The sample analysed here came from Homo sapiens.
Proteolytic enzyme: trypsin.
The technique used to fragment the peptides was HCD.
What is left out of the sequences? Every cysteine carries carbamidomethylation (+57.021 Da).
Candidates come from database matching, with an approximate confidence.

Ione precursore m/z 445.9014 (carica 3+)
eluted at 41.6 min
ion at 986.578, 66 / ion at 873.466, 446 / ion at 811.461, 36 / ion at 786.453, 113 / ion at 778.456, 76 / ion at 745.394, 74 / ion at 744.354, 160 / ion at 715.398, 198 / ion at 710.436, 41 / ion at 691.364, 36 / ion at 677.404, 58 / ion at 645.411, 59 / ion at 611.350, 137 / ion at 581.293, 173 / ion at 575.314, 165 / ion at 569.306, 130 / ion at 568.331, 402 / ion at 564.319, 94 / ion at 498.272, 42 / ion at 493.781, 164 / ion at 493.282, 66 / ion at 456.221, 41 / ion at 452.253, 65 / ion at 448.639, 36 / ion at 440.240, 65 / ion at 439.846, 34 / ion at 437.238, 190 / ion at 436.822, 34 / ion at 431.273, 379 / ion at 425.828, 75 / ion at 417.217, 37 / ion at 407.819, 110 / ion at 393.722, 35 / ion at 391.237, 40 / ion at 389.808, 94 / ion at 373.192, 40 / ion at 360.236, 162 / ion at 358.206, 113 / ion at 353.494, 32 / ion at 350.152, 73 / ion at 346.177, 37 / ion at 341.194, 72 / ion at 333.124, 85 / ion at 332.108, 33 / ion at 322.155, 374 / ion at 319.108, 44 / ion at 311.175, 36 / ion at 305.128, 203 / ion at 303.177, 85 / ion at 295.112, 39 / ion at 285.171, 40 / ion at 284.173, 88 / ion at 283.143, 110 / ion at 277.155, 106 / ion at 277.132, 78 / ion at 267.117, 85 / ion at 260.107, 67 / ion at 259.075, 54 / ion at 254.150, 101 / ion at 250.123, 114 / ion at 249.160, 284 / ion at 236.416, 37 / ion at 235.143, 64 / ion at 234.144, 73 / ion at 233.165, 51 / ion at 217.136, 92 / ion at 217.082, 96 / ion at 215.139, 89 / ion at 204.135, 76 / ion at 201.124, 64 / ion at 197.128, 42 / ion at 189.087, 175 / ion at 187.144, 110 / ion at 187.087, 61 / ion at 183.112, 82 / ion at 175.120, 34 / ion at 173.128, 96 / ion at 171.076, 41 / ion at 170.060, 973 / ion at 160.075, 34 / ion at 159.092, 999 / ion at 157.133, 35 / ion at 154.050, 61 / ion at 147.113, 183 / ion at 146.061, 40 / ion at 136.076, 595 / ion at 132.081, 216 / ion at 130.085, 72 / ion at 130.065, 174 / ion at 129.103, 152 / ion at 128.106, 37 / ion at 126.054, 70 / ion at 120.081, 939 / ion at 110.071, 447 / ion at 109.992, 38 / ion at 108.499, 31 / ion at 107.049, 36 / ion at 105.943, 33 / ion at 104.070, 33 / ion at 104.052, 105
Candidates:
- WYLSAFHAGRK [secure]
Modified residues: none; Chemical formula: C64H90N18O14; Mass error: -4.5 ppm; Matched intensity: 51%; Protein: Oxysterol-binding protein-related protein 9 (OSBPL9, Q96SU4); Order not fixed by the main ion series: G9-R10
Labelled peaks:
110.07 Imm-H
120.08 Imm-F
129.10 y1-H2O
130.09 y1-NH3
136.08 Imm-Y
147.11 y1
159.09 Imm-W
173.13 int. LS-CO
183.11 int. LS-H2O
201.12 int. LS
249.16 int. YL-CO
277.16 int. YL
322.16 a2
350.15 b2
358.21 y6^2
360.24 y3
393.72 y7^2
431.27 y4
437.24 y8^2
493.78 y9^2
568.33 y5
575.31 y10^2
715.40 y6
873.47 y8